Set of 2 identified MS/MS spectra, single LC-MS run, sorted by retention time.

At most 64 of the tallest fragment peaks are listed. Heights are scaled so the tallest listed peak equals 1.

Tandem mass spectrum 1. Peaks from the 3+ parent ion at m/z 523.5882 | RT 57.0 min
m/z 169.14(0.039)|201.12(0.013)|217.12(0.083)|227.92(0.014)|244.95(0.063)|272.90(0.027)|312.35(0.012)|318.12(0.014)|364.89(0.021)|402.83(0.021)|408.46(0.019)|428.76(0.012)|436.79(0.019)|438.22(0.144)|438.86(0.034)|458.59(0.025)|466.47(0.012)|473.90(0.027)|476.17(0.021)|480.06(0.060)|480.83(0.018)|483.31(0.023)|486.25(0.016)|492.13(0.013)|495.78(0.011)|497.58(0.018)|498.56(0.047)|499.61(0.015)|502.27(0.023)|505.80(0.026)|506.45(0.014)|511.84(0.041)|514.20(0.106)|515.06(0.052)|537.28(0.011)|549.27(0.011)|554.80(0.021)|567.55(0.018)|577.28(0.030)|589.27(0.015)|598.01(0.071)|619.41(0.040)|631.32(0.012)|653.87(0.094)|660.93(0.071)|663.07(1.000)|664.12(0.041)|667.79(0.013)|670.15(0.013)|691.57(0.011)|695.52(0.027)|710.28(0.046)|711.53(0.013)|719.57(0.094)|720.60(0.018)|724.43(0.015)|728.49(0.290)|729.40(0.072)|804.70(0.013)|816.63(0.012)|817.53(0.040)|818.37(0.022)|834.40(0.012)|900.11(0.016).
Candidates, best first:
- LMSELYHPDDHVL 0.98
Labelled peaks:
m/z 169.14(0.039) "none"|201.12(0.013) "none"|217.12(0.083) "a2"|227.92(0.014) "none"|244.95(0.063) "b2"|272.90(0.027) "none"|312.35(0.012) "none"|318.12(0.014) "none"|364.89(0.021) "none"|402.83(0.021) "none"|408.46(0.019) "none"|428.76(0.012) "none"|436.79(0.019) "none"|438.22(0.144) "none"|438.86(0.034) "none"|458.59(0.025) "none"|466.47(0.012) "none"|473.90(0.027) "none"|476.17(0.021) "none"|480.06(0.060) "none"|480.83(0.018) "none"|483.31(0.023) "y4"|486.25(0.016) "none"|492.13(0.013) "none"|495.78(0.011) "none"|497.58(0.018) "none"|498.56(0.047) "none"|499.61(0.015) "none"|502.27(0.023) "none"|505.80(0.026) "none"|506.45(0.014) "none"|511.84(0.041) "none"|514.20(0.106) "none"|515.06(0.052) "none"|537.28(0.011) "none"|549.27(0.011) "none"|554.80(0.021) "y9^2"|567.55(0.018) "none"|577.28(0.030) "none"|589.27(0.015) "none"|598.01(0.071) "y5"|619.41(0.040) "y10^2"|631.32(0.012) "none"|653.87(0.094) "y11-18^2"|660.93(0.071) "none"|663.07(1.000) "y11^2"|664.12(0.041) "none"|667.79(0.013) "none"|670.15(0.013) "none"|691.57(0.011) "none"|695.52(0.027) "none"|710.28(0.046) "none"|711.53(0.013) "none"|719.57(0.094) "b12^2 or y12-18^2"|720.60(0.018) "none"|724.43(0.015) "none"|728.49(0.290) "y12^2"|729.40(0.072) "none"|804.70(0.013) "none"|816.63(0.012) "none"|817.53(0.040) "none"|818.37(0.022) "none"|834.40(0.012) "none"|900.11(0.016) "none".

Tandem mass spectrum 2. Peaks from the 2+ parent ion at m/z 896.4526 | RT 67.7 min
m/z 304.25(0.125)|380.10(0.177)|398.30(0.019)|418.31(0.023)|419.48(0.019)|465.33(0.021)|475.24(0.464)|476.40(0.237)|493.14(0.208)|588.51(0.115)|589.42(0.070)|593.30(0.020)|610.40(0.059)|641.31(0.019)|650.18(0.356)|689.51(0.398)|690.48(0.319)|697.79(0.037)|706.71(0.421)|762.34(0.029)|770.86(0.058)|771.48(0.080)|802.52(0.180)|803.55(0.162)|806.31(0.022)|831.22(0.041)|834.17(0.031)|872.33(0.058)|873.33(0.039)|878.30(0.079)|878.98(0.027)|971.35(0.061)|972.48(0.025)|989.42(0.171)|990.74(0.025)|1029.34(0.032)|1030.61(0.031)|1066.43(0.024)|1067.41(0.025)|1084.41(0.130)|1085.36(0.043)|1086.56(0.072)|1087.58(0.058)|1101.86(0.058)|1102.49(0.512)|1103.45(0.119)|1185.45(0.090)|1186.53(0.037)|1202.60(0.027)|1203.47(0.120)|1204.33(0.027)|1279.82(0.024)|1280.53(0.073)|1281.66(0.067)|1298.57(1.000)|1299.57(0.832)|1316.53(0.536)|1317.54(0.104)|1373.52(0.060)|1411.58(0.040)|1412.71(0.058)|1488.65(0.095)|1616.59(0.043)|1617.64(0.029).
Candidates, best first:
- LHELPVSC[+71.0371]VSM[+15.9949]QPHK 0.90
Labelled peaks:
m/z 304.25(0.125) "none"|380.10(0.177) "b3"|398.30(0.019) "none"|418.31(0.023) "none"|419.48(0.019) "none"|465.33(0.021) "a4"|475.24(0.464) "b4-18"|476.40(0.237) "none"|493.14(0.208) "b4"|588.51(0.115) "none"|589.42(0.070) "none"|593.30(0.020) "none"|610.40(0.059) "none"|641.31(0.019) "none"|650.18(0.356) "y11^2"|689.51(0.398) "b6"|690.48(0.319) "none"|697.79(0.037) "none"|706.71(0.421) "y12^2 or b12^2"|762.34(0.029) "none"|770.86(0.058) "none"|771.48(0.080) "y13^2"|802.52(0.180) "none"|803.55(0.162) "none"|806.31(0.022) "none"|831.22(0.041) "none"|834.17(0.031) "none"|872.33(0.058) "none"|873.33(0.039) "none"|878.30(0.079) "none"|878.98(0.027) "none"|971.35(0.061) "none"|972.48(0.025) "none"|989.42(0.171) "none"|990.74(0.025) "none"|1029.34(0.032) "none"|1030.61(0.031) "none"|1066.43(0.024) "none"|1067.41(0.025) "none"|1084.41(0.130) "none"|1085.36(0.043) "none"|1086.56(0.072) "y9-17"|1087.58(0.058) "y9-17 13C"|1101.86(0.058) "none"|1102.49(0.512) "none"|1103.45(0.119) "none"|1185.45(0.090) "y10-17"|1186.53(0.037) "y10-17 13C"|1202.60(0.027) "y10"|1203.47(0.120) "none"|1204.33(0.027) "none"|1279.82(0.024) "none"|1280.53(0.073) "none"|1281.66(0.067) "none"|1298.57(1.000) "none"|1299.57(0.832) "y11"|1316.53(0.536) "none"|1317.54(0.104) "none"|1373.52(0.060) "none"|1411.58(0.040) "b12"|1412.71(0.058) "y12"|1488.65(0.095) "none"|1616.59(0.043) "none"|1617.64(0.029) "none".

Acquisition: Sample origin: Homo sapiens. Conditions of this sample: strain: ABC-1; material: cells; health: lung adenocarcinoma. The digest was prepared with trypsin. The mass spectrometer used was LTQ Orbitrap, with CID as the fragmentation method. Low-resolution MS/MS; allow 0.5 m/z on fragment masses.